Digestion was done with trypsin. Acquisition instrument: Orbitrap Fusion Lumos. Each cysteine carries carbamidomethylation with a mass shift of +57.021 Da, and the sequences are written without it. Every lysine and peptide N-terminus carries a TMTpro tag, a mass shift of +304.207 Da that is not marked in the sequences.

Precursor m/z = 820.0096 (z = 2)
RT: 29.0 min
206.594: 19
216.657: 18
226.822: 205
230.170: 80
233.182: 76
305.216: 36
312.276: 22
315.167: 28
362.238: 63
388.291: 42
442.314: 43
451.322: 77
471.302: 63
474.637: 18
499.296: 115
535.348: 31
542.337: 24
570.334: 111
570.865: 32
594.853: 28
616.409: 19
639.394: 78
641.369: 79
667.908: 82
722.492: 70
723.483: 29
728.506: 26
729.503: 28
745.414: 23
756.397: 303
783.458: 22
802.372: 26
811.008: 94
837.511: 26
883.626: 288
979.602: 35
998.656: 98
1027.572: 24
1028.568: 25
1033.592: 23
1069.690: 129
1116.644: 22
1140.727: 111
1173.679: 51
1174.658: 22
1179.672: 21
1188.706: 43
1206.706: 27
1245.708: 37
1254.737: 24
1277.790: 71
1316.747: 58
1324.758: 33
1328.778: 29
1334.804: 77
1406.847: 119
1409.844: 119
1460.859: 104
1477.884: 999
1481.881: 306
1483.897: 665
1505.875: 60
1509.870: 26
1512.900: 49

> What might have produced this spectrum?
GHAADKK [almost certain, 99%]

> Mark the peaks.
305.22 intact tag, 362.24 b1, 451.32 y1, 471.30 a2, 499.30 b2, 535.35 y4 2+, 542.34 a3, 570.33 b3, 570.87 y5 2+, 594.85 b6 2+, 639.39 y6 2+, 641.37 b4, 756.40 b5, 811.01 precursor-H2O 2+, 883.63 y2, 998.66 y3, 1069.69 y4, 1140.73 y5, 1188.71 b6, 1277.79 y6

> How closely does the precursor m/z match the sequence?
A theoretical m/z of 820.0090 puts the error at +0.7 ppm.

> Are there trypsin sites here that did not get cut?
The missed-cleavage count is 1, with no cut after K6.

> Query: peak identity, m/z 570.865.
Identity of m/z 570.865: y5 2+ - the last 5 residues (AADKK), charge 2+.